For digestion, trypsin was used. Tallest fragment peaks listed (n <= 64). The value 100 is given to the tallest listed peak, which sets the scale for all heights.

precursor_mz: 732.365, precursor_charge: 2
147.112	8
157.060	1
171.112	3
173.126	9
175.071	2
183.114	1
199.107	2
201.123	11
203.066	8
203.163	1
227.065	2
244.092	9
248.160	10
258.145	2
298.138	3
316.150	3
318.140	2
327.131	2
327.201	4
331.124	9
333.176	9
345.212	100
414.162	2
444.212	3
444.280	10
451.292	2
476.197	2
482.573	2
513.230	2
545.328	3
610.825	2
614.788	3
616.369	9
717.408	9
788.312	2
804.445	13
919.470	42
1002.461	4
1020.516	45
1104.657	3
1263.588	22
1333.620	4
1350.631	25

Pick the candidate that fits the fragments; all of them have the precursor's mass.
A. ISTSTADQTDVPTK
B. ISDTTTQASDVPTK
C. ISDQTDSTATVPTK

C, that is, ISDQTDSTATVPTK. Matched fragment ions of the b and y series: 7 for A, 8 for B and 14 for C.

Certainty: firm, 99%
Interpreted peaks: y1 147.112; y2 248.160; y3 345.212; y4 444.280; y5 545.328; y6 616.369; y7 717.408; y8 804.445; y9 919.470; y10 1020.516; y13 1350.631; b2 201.123; b3 316.150; b4 444.212; y3-H2O 327.201; y13-NH3 1333.620; b2-H2O 183.114; b3-H2O 298.138; a2 173.126; int PT-CO 171.112; int SD-CO 175.071; int PT 199.107; int SD 203.066; int DQ 244.092; int SDQ 331.124